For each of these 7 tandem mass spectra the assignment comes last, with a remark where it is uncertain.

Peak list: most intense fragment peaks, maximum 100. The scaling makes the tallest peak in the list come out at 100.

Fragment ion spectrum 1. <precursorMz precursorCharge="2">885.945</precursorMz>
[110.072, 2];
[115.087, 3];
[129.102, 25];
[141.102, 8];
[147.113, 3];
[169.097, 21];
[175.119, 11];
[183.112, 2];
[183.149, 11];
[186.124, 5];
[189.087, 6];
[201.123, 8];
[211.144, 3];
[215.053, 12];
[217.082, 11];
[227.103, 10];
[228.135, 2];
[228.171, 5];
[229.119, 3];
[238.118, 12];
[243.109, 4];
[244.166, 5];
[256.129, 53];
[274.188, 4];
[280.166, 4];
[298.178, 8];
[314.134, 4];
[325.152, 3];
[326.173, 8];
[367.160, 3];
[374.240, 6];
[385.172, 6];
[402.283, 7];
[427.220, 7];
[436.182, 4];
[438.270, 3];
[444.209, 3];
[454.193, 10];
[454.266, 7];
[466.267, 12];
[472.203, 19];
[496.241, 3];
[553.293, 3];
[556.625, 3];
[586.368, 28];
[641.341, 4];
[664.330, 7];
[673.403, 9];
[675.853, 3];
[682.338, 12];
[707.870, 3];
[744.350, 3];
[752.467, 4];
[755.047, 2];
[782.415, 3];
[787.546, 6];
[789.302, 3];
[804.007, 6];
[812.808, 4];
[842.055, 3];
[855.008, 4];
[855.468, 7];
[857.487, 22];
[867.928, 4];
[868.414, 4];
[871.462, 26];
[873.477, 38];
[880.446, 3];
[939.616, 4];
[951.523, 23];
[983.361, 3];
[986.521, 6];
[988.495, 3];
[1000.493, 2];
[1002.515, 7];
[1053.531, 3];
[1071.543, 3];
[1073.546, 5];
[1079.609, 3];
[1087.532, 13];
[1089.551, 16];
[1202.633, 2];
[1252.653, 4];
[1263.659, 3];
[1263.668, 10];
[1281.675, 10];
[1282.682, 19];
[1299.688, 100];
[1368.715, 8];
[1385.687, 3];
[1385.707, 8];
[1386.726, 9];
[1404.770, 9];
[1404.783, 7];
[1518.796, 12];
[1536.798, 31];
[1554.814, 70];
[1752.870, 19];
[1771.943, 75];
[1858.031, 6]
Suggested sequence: SEPASPISEP(+15.99)SSPSKVR
Confidence: 0.75
Also possible: none of these, 0.25
Measured neutral mass: 1769.875 Da
Marked peaks: y1 (175.119) | y2 (274.188) | y3 (402.283) | y5 (586.368) | y6 (673.403) | y8 (873.477) | y9 (1002.515) | y10 (1089.551) | y11 (1202.633) | y12 (1299.688) | y13 (1386.726) | y15 (1554.814) | b2 (217.082) | b3 (314.134) | b4 (385.172) | b5 (472.203) | b7 (682.338) | y8-18 (855.468) | y10-18 (1071.543) | y12-18 (1281.675) | y12-17 (1282.682) | y12-18(2+) (641.341) | y13-18 (1368.715) | y15-18 (1536.798) | b4-18 (367.160) | b5-18 (454.193) | b7-18 (664.330) | a2 (189.087) | a5 (444.209) | internal-PA-28 (141.102) | internal-PA (169.097) | internal-IS-18 (183.112) | internal-PI-28 (183.149) | internal-IS (201.123) | internal-PI (211.144) | internal-EP (227.103) | internal-KV (228.171) | internal-PAS-18 (238.118) | internal-PAS (256.129) | internal-SPI-18 (280.166) | internal-SPI (298.178) | internal-PISE (427.220) | internal-PASPI (466.267)

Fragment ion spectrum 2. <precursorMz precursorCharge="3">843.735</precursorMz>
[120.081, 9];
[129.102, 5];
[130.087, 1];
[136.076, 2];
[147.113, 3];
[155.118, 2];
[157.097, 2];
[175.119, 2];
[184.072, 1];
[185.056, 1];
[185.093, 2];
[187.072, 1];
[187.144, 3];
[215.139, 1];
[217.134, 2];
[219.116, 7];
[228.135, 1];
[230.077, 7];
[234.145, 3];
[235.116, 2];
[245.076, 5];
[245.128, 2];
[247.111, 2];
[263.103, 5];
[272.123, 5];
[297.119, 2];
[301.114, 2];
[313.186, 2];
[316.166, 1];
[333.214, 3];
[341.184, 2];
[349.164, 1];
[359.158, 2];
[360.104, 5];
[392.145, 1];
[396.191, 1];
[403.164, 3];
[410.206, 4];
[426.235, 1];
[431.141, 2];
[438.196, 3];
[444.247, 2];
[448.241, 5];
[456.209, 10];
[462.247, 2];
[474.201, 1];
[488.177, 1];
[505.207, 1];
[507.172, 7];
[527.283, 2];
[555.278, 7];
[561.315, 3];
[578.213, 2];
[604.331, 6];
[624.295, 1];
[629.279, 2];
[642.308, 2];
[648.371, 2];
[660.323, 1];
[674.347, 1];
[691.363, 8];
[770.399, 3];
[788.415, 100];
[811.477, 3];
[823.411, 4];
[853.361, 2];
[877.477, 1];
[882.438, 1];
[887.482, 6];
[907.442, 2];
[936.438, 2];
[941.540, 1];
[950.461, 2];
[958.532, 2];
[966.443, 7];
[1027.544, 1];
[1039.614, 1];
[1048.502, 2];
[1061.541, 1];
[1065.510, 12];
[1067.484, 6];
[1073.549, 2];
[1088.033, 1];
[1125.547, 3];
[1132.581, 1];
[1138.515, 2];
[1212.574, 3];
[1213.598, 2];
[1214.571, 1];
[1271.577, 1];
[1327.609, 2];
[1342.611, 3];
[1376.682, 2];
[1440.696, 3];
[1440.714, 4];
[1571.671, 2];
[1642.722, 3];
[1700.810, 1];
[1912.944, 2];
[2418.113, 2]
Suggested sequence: NN(+0.98)AGFPHNIVFDEDAVPSGVDVSK
Confidence: 0.55
Also possible: N(+0.98)NAGFPHNIVFDEDAVPSGVDVSK, 0.45
These differ only in where the modification sits.
Measured neutral mass: 2528.183 Da
Marked peaks (top candidate): y1 (147.113) | y2 (234.145) | y3 (333.214) | y4 (448.241) | y6 (604.331) | y7 (691.363) | y8 (788.415) | y9 (887.482) | y9(2+) (444.247) | y11 (1073.549) | b2 (230.077) | b3 (301.114) | b5 (505.207) | b8 (853.361) | b9 (966.443) | b10 (1065.510) | b11 (1212.574) | b12 (1327.609) | b14 (1571.671) | b15 (1642.722) | y1-18 (129.102) | y1-17 (130.087) | y8-18 (770.399) | b5-17 (488.177) | internal-GV (157.097) | internal-PS (185.093) | internal-N(+0.98)A (187.072) | internal-FP-28 (217.134) | internal-NI (228.135) | internal-DE (245.076) | internal-FP (245.128) | internal-FD (263.103) | internal-GVD (272.123) | internal-VPSG (341.184) | internal-PHN (349.164) | internal-SGVD (359.158) | internal-DED (360.104) | internal-FDE (392.145) | internal-DEDA (431.141) | internal-PSGVD (456.209) | internal-PHNI (462.247) | internal-FDED (507.172) | internal-PSGVDV (555.278) | internal-PHNIV (561.315) | immonium F (120.081)

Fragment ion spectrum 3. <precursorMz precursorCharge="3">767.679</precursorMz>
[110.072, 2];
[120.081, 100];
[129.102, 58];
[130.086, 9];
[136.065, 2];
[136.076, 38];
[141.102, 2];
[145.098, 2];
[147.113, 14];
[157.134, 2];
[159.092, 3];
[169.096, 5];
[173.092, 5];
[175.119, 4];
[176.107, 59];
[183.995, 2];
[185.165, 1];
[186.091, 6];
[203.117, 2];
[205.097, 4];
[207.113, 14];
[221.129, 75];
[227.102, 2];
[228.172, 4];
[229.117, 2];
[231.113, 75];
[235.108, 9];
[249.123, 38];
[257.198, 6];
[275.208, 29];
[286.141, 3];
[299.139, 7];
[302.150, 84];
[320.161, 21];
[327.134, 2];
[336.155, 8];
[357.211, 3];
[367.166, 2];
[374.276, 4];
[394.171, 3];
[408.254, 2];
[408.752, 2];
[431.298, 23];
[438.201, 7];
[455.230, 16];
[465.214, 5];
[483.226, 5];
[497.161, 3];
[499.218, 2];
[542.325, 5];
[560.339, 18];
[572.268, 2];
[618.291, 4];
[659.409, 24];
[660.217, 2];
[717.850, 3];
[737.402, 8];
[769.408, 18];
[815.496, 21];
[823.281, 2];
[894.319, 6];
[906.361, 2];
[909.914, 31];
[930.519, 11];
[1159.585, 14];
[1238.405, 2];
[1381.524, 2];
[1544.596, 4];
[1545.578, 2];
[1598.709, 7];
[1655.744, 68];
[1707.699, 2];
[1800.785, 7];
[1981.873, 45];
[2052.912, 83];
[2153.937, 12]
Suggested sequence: FTAYYGGTGSDGGDDGVVEGVKK plus a sodium ion in place of a proton (+21.982 Da), site not determined
Confidence: 0.90
Measured neutral mass: 2300.015 Da
Marked peaks: y1 (147.113) | y2 (275.208) | y3 (374.276) | y4 (431.298) | y5 (560.339) | y6 (659.409) | y8 (815.496) | y8(2+) (408.254) | y9 (930.519) | y12 (1159.585) | y17 (1598.709) | y18 (1655.744) | y19(2+) (909.914) | y20 (1981.873) | y21 (2052.912) | y22 (2153.937) | b2 (249.123) | b3 (320.161) | b4 (483.226) | y1-18 (129.102) | y1-17 (130.086) | y2-18 (257.198) | y5-18 (542.325) | y19-18 (1800.785) | b2-18 (231.113) | b3-18 (302.150) | b4-18 (465.214) | a2 (221.129) | a4 (455.230) | internal-TA-28 (145.098) | internal-TA (173.092) | internal-AY-28 (207.113) | internal-VK (228.172) | internal-VE (229.117) | internal-AY (235.108) | internal-VEG (286.141) | internal-YY-28 (299.139) | internal-YY (327.134) | internal-TAY (336.155) | internal-TAYY (499.218) | immonium F (120.081) | immonium Y (136.076)

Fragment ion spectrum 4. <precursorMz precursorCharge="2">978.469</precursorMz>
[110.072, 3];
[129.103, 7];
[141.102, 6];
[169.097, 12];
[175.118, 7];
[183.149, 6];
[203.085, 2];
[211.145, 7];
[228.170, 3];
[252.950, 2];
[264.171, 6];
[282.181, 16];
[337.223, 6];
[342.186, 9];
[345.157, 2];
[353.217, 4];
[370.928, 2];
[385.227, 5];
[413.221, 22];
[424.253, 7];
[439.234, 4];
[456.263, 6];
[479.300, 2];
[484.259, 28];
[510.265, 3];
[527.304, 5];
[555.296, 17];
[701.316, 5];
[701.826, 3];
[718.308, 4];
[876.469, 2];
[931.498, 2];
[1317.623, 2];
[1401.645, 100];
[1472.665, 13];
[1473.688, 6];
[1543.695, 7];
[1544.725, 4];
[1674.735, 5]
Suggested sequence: unknown
Measured neutral mass: 1954.923 Da

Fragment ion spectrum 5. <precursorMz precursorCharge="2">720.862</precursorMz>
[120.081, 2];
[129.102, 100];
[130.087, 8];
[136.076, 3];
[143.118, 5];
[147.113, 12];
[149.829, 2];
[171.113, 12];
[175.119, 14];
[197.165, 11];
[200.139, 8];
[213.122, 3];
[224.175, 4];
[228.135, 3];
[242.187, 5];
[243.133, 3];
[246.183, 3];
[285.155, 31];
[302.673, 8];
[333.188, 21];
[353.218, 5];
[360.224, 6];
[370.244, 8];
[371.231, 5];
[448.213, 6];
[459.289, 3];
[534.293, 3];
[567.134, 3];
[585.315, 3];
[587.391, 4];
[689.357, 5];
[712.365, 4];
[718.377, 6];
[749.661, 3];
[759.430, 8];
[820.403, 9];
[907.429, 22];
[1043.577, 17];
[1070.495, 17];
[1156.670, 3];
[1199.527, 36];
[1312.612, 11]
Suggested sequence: KIEYSMQLN(+0.98)ASR
Confidence: 0.95
Elemental formula: C61H101N17O21S | Calculated mass: 1439.7079 Da | Backbone bonds with an ion: 9 of 11 | Measured neutral mass: 1439.709 Da | Order taken from the database: Q7-L8, A10-S11
Marked peaks: y1 (175.119) | y3 (333.188) | y4 (448.213) | y6 (689.357) | y7 (820.403) | y8 (907.429) | y9 (1070.495) | y10 (1199.527) | y11 (1312.612) | b2 (242.187) | b3 (371.231) | b4 (534.293) | b2-18 (224.175) | b3-18 (353.218) | immonium Y (136.076)

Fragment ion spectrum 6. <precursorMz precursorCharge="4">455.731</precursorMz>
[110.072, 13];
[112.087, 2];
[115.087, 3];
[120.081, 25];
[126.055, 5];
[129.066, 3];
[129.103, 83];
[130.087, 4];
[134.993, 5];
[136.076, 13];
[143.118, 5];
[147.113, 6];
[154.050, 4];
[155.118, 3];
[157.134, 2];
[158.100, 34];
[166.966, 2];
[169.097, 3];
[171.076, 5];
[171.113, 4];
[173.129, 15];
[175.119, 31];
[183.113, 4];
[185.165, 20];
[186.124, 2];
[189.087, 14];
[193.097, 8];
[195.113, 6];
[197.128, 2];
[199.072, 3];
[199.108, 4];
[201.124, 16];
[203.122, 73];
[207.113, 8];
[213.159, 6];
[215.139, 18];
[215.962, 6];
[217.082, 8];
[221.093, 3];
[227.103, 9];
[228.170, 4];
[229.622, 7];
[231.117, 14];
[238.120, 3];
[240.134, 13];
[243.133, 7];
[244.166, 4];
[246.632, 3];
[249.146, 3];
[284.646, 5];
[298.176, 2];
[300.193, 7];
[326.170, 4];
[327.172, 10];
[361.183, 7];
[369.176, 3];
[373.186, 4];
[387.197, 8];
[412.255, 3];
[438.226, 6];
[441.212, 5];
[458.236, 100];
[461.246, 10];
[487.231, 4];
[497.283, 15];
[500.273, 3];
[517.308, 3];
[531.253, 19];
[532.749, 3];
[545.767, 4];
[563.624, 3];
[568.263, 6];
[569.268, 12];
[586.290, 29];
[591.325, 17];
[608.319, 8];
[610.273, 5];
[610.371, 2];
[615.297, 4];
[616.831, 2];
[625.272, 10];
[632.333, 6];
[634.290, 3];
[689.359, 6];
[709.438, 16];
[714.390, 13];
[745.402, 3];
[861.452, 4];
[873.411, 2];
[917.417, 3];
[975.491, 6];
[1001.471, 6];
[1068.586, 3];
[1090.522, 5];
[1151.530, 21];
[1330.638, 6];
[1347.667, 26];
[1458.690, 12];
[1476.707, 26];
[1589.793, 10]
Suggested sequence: MVIEKEN(+0.98)NFKQPGER
Confidence: 0.75
Also possible: MVIEKENN(+0.98)FKQPGER, 0.25
These differ only in where the modification sits.
Measured neutral mass: 1818.895 Da
Marked peaks (top candidate): y1 (175.119) | y3 (361.183) | y4 (458.236) | y4(2+) (229.622) | y5 (586.290) | y6 (714.390) | y7 (861.452) | y9 (1090.522) | y9(2+) (545.767) | y11 (1347.667) | y12 (1476.707) | y13 (1589.793) | y14(3+) (563.624) | b2 (231.117) | y4-17 (441.212) | y5-17 (569.268) | y5-18(2+) (284.646) | y11-17 (1330.638) | y12-18 (1458.690) | a2 (203.122) | internal-VI-28 (185.165) | internal-VI (213.159) | internal-IE-28 (215.139) | internal-IE (243.133) | internal-IEKE (500.273) | immonium R-17 (112.087) | immonium F (120.081)

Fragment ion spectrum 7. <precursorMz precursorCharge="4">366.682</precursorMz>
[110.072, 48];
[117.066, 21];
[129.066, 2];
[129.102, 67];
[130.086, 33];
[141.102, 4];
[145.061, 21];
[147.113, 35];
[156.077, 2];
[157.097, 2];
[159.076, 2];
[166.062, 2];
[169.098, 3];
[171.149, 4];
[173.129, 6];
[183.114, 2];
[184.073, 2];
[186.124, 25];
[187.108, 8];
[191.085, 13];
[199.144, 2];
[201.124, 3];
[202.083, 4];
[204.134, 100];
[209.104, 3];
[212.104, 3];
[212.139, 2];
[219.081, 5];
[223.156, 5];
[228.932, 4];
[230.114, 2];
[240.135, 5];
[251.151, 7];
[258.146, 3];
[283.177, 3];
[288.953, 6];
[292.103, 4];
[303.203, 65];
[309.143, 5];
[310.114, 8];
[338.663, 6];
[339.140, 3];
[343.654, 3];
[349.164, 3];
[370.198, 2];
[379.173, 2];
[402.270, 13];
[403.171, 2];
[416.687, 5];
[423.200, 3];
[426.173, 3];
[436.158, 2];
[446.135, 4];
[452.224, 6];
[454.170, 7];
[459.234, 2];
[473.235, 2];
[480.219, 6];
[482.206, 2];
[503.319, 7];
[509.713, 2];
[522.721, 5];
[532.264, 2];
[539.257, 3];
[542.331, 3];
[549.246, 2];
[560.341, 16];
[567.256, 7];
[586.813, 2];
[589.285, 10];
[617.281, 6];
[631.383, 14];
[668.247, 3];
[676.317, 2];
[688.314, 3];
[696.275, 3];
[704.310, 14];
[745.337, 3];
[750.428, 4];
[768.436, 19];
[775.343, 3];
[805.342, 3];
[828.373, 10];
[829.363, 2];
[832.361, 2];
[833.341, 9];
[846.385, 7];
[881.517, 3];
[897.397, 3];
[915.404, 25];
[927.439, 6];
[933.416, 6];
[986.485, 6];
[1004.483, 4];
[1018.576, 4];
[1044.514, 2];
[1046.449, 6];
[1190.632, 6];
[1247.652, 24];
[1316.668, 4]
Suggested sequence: M(+15.99)SGGD(-18.01)HIHAGTVVGK
Confidence: 0.60
Also possible: M(+15.99)S(-18.01)GGDHIHAGTVVGK, 0.30
These differ only in where the modification sits.
Measured neutral mass: 1462.699 Da
Marked peaks (top candidate): y1 (147.113) | y2 (204.134) | y3 (303.203) | y4 (402.270) | y5 (503.319) | y6 (560.341) | y7 (631.383) | y8 (768.436) | y9 (881.517) | y10 (1018.576) | y12(2+) (586.813) | y14 (1316.668) | b5 (446.135) | b6(2+) (292.103) | b7 (696.275) | b8 (833.341) | y1-18 (129.102) | y1-17 (130.086) | y2-18 (186.124) | y2-17 (187.108) | y6-18 (542.331) | y8-18 (750.428) | b10-64 (897.397) | b11-18(2+) (522.721) | a8 (805.342) | internal-SG-28 (117.066) | internal-AG (129.066) | internal-SG (145.061) | internal-VG (157.097) | internal-GT (159.076) | internal-VV-28 (171.149) | internal-TV-28 (173.129) | internal-TV-18 (183.114) | internal-SGG-18 (184.073) | internal-VV (199.144) | internal-TV (201.124) | internal-SGG (202.083) | internal-HA (209.104) | internal-AGT-18 (212.104) | internal-HI-28 (223.156) | internal-AGT (230.114) | internal-GTV-18 (240.135) | internal-HI (251.151) | internal-GTV (258.146) | immonium H (110.072)

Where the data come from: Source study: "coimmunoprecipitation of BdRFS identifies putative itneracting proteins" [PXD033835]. Origin (species): Brachypodium distachyon. Cleaved with trypsin. Data acquired on Q Exactive HF. Fragments with a clear isotope pattern were recalculated as singly charged ions.